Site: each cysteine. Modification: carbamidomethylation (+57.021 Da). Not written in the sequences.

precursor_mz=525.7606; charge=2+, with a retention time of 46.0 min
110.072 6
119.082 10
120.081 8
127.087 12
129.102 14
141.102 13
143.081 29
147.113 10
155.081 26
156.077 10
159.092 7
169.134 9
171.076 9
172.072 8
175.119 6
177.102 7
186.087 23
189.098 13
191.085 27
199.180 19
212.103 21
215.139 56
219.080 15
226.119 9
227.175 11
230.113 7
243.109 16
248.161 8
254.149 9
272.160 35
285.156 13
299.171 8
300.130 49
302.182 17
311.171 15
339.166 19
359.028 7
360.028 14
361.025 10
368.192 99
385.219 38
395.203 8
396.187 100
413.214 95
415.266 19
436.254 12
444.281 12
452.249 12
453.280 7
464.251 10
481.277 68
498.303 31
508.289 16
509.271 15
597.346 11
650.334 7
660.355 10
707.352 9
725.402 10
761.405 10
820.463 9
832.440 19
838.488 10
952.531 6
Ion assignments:
y1 +K	147.11
y6	660.36
y7 +T	761.41
y8 +A	832.44
b2 +SM	219.08
y1-H2O	129.10
a2	191.09
Sequence: SMATALEEAK
P(correct): 90%
Modified residues: none
Formula: C43H75N11O17S
Calculated mass: 1049.5063 Da
Error: +0.3 ppm
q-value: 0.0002
Protein: glutamine--tRNA ligase (A0A0F7SI40)
Location: 746-755
Neutral mass: 1049.507 Da

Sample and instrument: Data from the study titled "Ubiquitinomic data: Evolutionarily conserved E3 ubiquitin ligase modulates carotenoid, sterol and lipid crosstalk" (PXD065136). This one is from Phaffia rhodozyma. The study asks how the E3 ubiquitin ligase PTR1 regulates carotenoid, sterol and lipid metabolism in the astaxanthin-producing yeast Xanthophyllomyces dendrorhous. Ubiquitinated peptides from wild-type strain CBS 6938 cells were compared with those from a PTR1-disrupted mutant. Proteins were proteolysed with trypsin. The instrument was Q Exactive HF-X, and the fragmentation method was HCD.